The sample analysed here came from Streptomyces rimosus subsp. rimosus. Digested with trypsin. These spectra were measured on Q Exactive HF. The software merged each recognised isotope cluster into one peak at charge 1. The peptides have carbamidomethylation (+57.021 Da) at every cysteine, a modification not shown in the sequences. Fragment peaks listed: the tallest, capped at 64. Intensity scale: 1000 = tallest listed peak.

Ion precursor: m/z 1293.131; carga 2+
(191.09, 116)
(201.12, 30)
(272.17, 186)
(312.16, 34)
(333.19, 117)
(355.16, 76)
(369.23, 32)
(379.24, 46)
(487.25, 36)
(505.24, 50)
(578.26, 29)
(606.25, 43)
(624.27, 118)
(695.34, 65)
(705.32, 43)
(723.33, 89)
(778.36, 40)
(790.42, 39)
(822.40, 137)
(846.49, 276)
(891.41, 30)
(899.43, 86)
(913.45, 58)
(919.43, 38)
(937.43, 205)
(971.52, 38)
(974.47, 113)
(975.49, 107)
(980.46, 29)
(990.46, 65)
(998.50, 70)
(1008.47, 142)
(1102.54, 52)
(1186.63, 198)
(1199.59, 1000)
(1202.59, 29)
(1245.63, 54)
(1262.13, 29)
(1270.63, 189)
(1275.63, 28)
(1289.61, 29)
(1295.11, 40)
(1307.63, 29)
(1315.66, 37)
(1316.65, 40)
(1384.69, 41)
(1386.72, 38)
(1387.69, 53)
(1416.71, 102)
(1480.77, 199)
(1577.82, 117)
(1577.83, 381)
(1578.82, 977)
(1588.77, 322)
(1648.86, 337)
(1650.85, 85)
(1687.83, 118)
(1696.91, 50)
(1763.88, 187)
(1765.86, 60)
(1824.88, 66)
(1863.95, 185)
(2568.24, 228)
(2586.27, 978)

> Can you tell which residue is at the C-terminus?
Arginine [R].

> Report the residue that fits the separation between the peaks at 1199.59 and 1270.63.
The gap is 71.04, which matches alanine (A), residue mass 71.04.

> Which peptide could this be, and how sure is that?
- PAGEGPDVVDAPPLAPGAPVLCGDTGR [99%]

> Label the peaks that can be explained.
internal-PDV 312.16 | y3 333.19 | b4 355.16 | internal-APPL 379.24 | y5 505.24 | b7-H2O 606.25 | b7 624.27 | a8 695.34 | b8-H2O 705.32 | b8 723.33 | y7 778.36 | b9 822.40 | b10-H2O 919.43 | b10 937.43 | y9 974.47 | b11-H2O 990.46 | b11 1008.47 | y11 1102.54 | y12 1199.59 | b13 1202.59 | y13 1270.63 | b14 1315.66 | b15 1386.72 | y15 1480.77 | y16 1577.82 | y17 1648.86 | y18 1763.88

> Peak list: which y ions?
y3, y5, y7, y9, y11, y12, y13, y15, y16, y17 and y18.

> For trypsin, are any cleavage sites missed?
No missed cleavages.